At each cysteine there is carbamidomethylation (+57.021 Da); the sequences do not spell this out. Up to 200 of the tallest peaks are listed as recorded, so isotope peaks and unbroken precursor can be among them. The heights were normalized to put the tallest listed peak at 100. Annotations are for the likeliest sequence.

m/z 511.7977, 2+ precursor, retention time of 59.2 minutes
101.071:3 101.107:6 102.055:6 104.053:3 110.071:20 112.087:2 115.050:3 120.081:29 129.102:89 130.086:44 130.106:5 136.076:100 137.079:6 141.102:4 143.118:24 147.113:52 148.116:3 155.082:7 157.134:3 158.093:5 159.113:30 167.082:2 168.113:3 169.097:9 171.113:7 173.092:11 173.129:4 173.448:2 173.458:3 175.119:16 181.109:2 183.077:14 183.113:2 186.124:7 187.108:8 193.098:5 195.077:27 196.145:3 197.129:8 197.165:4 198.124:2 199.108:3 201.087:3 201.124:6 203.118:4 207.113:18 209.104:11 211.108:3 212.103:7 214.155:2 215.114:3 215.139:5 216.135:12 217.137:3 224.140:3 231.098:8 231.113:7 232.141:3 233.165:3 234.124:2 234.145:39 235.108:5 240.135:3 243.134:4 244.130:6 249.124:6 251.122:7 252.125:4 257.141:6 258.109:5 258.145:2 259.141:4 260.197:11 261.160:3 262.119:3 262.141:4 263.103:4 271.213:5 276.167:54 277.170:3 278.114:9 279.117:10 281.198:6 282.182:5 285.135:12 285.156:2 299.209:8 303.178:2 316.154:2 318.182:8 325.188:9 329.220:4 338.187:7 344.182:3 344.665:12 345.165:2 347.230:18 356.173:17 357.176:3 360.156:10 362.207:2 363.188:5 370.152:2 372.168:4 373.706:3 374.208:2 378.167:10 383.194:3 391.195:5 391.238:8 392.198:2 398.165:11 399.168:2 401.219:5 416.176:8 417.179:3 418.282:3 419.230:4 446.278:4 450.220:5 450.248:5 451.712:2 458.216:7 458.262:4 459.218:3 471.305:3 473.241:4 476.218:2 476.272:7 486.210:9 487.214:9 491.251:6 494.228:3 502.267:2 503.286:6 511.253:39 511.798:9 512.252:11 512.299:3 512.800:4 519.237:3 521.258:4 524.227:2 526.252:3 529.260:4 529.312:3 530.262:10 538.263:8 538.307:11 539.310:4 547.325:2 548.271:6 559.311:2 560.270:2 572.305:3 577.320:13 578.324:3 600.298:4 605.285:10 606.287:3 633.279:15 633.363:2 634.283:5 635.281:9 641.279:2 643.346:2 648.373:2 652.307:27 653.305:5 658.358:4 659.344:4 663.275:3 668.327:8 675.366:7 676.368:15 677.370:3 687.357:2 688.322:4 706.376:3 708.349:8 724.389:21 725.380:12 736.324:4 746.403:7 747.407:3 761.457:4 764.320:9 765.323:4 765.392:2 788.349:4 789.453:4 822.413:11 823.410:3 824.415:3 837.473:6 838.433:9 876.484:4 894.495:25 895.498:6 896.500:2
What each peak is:
147.113,y1 +K
234.145,y2 +S
347.230,y3 +L
476.272,y4 +E
577.320,y5 +T
724.389,y6 +F
837.473,y7 +I
894.495,y8 +G
186.124,b2 +KG
299.209,b3 +I
446.278,b4 +F
547.325,b5 +T
676.368,b6 +E
789.453,b7 +L
876.484,b8 +S
129.102,y1-H2O
130.086,y1-NH3
216.135,y2-H2O
329.220,y3-H2O
458.262,y4-H2O
559.311,y5-H2O
706.376,y6-H2O
168.113,b2-H2O
169.097,b2-NH3
281.198,b3-H2O
282.182,b3-NH3
529.312,b5-H2O
658.358,b6-H2O
659.344,b6-NH3
101.107,a1
271.213,a3
418.282,a4
648.373,a6
761.457,a7
503.286,p-NH3++
511.798,p++
318.182,internal-GIF
344.182,internal-TEL
360.156,internal-FTE-H2O
362.207,internal-IFT
378.167,internal-FTE
419.230,internal-GIFT
491.251,internal-IFTE
102.055,immonium E
120.081,immonium F
130.106,y1-H2O M+1
148.116,y1 M+1
217.137,y2-H2O M+1
512.299,p++ M+1
512.800,p++ M+2
578.324,y5 M+1
677.370,b6 M+1
895.498,y8 M+1
896.500,y8 M+2
Shortlist:
1. KGIFTELSK [99%]
Share of listed intensity explained: 35%
Cleavages seen: 8 of 8
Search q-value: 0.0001
Source protein: Phenylalanine--tRNA ligase alpha subunit (pheS, Q8RHB4)
Precursor neutral mass: 1021.581 Da
Probable co-eluting peptide: GGYAHFMIK (2+, m/z 512.26): b2 115.050, y2 260.197, b3 278.114, y3 391.238, b5 486.210, y4 538.307, b6 633.279, y5 675.366, y6 746.403, b7 764.320

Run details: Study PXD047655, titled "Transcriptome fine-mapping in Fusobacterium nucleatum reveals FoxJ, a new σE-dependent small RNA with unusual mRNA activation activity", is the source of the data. The sample analysed here came from Fusobacterium nucleatum subsp. nucleatum ATCC 23726. Recorded for this sample: strain: ATCC 23726; material: cells; genome: NZ_CP028109.1. Enzyme: trypsin. Mass spectrometer Orbitrap Fusion, fragmentation HCD.